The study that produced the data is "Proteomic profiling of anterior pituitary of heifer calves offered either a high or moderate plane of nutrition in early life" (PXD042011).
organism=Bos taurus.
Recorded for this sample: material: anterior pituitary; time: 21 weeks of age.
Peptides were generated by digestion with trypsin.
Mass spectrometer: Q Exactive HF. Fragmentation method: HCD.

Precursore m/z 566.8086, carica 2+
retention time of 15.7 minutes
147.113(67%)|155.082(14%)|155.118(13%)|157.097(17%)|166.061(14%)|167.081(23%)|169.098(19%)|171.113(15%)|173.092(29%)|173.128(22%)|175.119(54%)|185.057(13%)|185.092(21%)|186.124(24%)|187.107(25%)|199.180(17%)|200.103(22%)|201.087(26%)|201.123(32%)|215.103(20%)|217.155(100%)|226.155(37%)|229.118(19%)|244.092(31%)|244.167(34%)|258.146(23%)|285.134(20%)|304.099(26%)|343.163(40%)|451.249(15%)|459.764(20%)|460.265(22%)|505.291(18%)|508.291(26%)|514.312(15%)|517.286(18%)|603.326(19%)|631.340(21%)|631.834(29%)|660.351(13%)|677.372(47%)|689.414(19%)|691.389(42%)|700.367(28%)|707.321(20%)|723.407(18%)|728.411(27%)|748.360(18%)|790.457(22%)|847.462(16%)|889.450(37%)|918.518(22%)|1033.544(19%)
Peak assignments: 147.113 y1 | 677.372 y5 | 343.163 b3 | 226.155 y2-H2O | 889.450 b7 | 244.167 y2 | 187.107 a2 | 460.265 y7^2+i | 790.457 y6 | 918.518 y7 | 459.764 y7^2 | 215.103 b2 | 1033.544 y8 | 451.249 y7-NH3^2 | 514.312 y4 | 660.351 y5-NH3
Plausible peptides:
1. VDQLYRNPK | 0.99
Precursor mass error: -0.9 ppm; Explained intensity: 33%; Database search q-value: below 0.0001; Species: Bos taurus